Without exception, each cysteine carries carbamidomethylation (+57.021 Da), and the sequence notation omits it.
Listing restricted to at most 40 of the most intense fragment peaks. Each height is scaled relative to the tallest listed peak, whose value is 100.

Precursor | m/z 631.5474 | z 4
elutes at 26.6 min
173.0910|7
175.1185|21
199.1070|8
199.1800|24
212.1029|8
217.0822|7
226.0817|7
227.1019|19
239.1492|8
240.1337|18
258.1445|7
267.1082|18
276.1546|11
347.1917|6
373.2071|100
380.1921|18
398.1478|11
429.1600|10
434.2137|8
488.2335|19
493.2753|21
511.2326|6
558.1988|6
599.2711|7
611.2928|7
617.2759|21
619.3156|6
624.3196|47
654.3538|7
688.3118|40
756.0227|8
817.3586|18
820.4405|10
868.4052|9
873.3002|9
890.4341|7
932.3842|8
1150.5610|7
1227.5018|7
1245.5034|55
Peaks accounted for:
199.1070,int(PE-CO)
199.1800,a2
217.0822,int(DT)
227.1019,int(PE)
258.1445,y2-H2O
267.1082,int(EH)
276.1546,y2
373.2071,y3
380.1921,int(LEH)
398.1478,int(EHM)
429.1600,int(PDTD)
488.2335,y4
493.2753,b4
511.2326,int(LEHM)
558.1988,int(PDTDE)
599.2711,y5-H2O
617.2759,y5
624.3196,b5
654.3538,int(PVSNQK)
688.3118,y6
817.3586,y7
820.4405,b7
932.3842,y8
1227.5018,y11-H2O
1245.5034,y11
Hits:
1. ILEHMPVSNQKPDTDEAEDPEK as its M+1 isotope: high, 85%
Calculated mass: 2521.1642 Da
Intensity explained: 79%
Cleavages seen: 11 of 21
Source protein: Probable ATP-dependent RNA helicase DDX23 (DDX23, Q9BUQ8)

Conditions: Taxonomy: Homo sapiens. Recorded for this sample: clinical group: rheumatoid arthritis; material: CD4+ T cells; treatment: tocilizumab; time: 4 months; method: LC-MS/MS Q Exactive. Cleaved with trypsin. The technique used to fragment the peptides was HCD.